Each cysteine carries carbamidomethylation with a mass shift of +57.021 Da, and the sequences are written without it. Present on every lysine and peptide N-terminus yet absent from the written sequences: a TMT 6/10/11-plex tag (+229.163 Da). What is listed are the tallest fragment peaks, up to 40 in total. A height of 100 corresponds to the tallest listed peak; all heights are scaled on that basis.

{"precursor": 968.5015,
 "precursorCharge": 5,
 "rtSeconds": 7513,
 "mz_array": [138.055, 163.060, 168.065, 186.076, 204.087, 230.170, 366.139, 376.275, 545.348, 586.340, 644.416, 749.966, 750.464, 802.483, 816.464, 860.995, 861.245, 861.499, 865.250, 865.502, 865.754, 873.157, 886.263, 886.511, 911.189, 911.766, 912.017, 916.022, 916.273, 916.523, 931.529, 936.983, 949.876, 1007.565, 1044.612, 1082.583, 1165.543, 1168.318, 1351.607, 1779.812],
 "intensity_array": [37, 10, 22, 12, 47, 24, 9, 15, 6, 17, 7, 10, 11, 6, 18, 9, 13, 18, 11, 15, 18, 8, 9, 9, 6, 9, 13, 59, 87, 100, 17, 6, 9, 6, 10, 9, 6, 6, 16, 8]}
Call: TITVSAELPKPSISSN[Glycan:HexNAc2Hex6]NSKPVEDK isolated at M+2
How sure: 0.90
Chemical formula: C193[13C]16H351N35[15N]4O88; Bond coverage: 8 of 23; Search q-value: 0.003; Taxon: Homo sapiens; Measured neutral mass: 4837.471 Da (M+2 peak)
Assignments: 376.275 [y1]; 816.464 [y5]; 545.348 [b3]; 644.416 [b4]; 802.483 [b6]; 931.529 [b7]; 1044.612 [b8]; 749.966 [b10 2+]; 138.055 [ox HexNAc fragment]; 168.065 [ox HexNAc-2H2O]; 186.076 [ox HexNAc-H2O]; 204.087 [ox HexNAc]; 366.139 [ox HexHexNAc]; 865.250 [Y0 4+]; 916.022 [Y1 4+]; 230.170 [intact tag]; 750.464 [b10 2+ iso1]; 865.502 [Y0 4+ iso1]; 865.754 [Y0 4+ iso2]; 916.273 [Y1 4+ iso1]; 916.523 [Y1 4+ iso2]

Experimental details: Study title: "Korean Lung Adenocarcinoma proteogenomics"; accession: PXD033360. The analysed material came from Homo sapiens. Recorded for this sample: material: lung tissue; clinical group: never-smoker lung adenocarcinoma without EGFR or ALK alteration; extract: tryptic peptides, high-pH reversed-phase fraction, global proteome; fraction: 6. Digestion protease: trypsin. Recorded with HCD fragmentation (instrument: Q Exactive).